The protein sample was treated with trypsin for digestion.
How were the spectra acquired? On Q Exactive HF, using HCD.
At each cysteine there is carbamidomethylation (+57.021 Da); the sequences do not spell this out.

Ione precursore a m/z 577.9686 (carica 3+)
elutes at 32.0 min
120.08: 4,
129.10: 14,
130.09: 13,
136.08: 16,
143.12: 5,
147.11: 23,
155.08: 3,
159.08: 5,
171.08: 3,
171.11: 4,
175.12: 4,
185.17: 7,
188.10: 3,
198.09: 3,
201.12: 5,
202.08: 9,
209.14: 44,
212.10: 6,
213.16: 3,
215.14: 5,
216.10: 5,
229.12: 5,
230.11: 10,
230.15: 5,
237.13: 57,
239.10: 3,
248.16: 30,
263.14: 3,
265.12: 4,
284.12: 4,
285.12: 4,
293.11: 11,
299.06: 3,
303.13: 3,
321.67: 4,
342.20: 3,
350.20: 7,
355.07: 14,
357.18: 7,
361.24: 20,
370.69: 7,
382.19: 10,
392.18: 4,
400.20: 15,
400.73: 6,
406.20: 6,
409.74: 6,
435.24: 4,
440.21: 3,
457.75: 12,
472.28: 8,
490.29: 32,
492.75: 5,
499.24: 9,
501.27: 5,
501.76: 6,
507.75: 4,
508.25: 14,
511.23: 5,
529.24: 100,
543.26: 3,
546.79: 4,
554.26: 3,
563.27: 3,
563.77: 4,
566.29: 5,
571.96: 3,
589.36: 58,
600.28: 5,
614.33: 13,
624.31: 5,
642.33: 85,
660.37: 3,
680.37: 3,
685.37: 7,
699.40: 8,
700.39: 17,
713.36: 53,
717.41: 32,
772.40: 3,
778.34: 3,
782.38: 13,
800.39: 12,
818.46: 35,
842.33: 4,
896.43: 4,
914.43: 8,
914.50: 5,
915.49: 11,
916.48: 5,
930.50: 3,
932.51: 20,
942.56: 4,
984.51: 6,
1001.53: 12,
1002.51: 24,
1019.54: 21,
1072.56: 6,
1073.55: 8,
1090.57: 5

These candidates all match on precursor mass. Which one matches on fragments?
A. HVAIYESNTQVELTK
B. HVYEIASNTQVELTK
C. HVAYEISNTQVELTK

Candidate B: HVYEIASNTQVELTK. Matched b and y ions per candidate: 16 for A, 21 for B and 17 for C.

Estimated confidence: confident
Explained peaks: 129.10 is y1-18, 130.09 is y1-17, 136.08 is immonium Y, 147.11 is y1, 159.08 is int(AS), 188.10 is int(NT-28), 198.09 is int(NT-18), 201.12 is int(VE-28), 202.08 is int(SN), 209.14 is a2, 212.10 is int(TQ-18), 215.14 is int(LT), 216.10 is int(NT), 229.12 is int(VE), 230.11 is int(TQ), 230.15 is y2-18, 237.13 is b2, 248.16 is y2, 263.14 is int(VY), 265.12 is int(YE-28), 285.12 is int(SNT-18), 293.11 is int(YE), 303.13 is int(SNT), 321.67 is b5^2+, 342.20 is int(VEL), 350.20 is y6-18^2+, 357.18 is b6^2+, 361.24 is y3, 382.19 is b3-18, 392.18 is int(VYE), 400.20 is b3, 400.73 is y7-18^2+, 406.20 is int(YEI), 409.74 is y7^2+, 457.75 is y8-18^2+, 472.28 is y4-18, 490.29 is y4, 499.24 is b9-18^2+, 501.27 is y9-18^2+, 501.76 is y9-17^2+, 508.25 is b9^2+, 511.23 is b4-18, 529.24 is b4, 563.27 is b10-18^2+, 563.77 is b10-17^2+, 571.96 is prec-18^3+, 589.36 is y5, 614.33 is a5, 624.31 is b5-18, 642.33 is b5, 685.37 is a6, 699.40 is y6-18, 700.39 is y6-17, 713.36 is b6, 717.41 is y6, 772.40 is a7, 782.38 is b7-18, 800.39 is b7, 818.46 is y7, 896.43 is b8-18, 914.43 is b8, 914.50 is y8-18, 932.51 is y8, 1001.53 is y9-18, 1002.51 is y9-17, 1019.54 is y9, 1072.56 is y10-18, 1073.55 is y10-17, 1090.57 is y10